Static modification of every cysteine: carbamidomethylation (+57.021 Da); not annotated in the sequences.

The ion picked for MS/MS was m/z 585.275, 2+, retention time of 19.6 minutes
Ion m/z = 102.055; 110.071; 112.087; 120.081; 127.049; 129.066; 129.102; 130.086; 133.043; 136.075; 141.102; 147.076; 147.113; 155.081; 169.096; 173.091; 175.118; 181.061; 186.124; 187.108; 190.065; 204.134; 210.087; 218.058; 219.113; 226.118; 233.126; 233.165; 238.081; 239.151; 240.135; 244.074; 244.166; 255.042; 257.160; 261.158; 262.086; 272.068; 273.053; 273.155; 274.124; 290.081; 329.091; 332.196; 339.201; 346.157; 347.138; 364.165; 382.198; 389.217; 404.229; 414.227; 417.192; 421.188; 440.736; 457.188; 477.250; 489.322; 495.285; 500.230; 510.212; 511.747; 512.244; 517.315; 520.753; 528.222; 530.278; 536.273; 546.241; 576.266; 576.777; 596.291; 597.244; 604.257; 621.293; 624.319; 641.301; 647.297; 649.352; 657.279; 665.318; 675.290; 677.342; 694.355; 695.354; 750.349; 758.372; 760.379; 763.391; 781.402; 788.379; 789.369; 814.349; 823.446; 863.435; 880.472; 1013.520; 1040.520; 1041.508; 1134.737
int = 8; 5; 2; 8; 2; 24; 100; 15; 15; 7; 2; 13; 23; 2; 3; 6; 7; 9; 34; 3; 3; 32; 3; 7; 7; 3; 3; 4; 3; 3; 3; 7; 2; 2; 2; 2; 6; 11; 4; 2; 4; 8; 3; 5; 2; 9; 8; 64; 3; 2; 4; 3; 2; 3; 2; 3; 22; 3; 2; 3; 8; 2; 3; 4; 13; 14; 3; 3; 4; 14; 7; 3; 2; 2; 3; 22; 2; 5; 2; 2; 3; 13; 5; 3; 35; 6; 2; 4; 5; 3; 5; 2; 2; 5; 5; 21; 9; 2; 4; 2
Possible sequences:
1. ECGKAFICGK (very strong, 99%)
Chemical formula: C49H80N14O15S2; Intensity explained: 71%; Backbone bonds with an ion: 9 of 9; Measured neutral mass: 1168.535 Da; Order not fixed by the main ion series: none
Peak labels:
147.113  y(1) +K
204.134  y(2) +G
364.165  y(3) +C
477.250  y(4) +I
624.319  y(5) +F
695.354  y(6) +A
823.446  y(7) +K
880.472  y(8) +G
440.736  y(8)++
520.753  y(9)++ +C
290.081  b(2) +EC
546.241  b(5) +GKA
129.102  y(1)-H2O
130.086  y(1)-NH3
186.124  y(2)-H2O
187.108  y(2)-NH3
346.157  y(3)-H2O
347.138  y(3)-NH3
863.435  y(8)-NH3
512.244  y(9)-NH3++
272.068  b(2)-H2O
329.091  b(3)-H2O
457.188  b(4)-H2O
528.222  b(5)-H2O
675.290  b(6)-H2O
788.379  b(7)-H2O
789.369  b(7)-NH3
102.055  a(1)
262.086  a(2)
576.266  p-H2O++
190.065  internal CG-CO
218.058  internal CG
219.113  internal AF
233.165  internal FI-CO
257.160  internal GKA
261.158  internal FI
274.124  internal IC
332.196  internal AFI
404.229  internal GKAF
417.192  internal CGKA
421.188  internal FIC
120.081  imm(F)
133.043  imm(C(cam))

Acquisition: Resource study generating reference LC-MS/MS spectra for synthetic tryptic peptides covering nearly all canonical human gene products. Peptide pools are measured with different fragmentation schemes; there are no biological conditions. Sample details: run type: standard. Ions fragmented via HCD. The peptides are synthetic standards.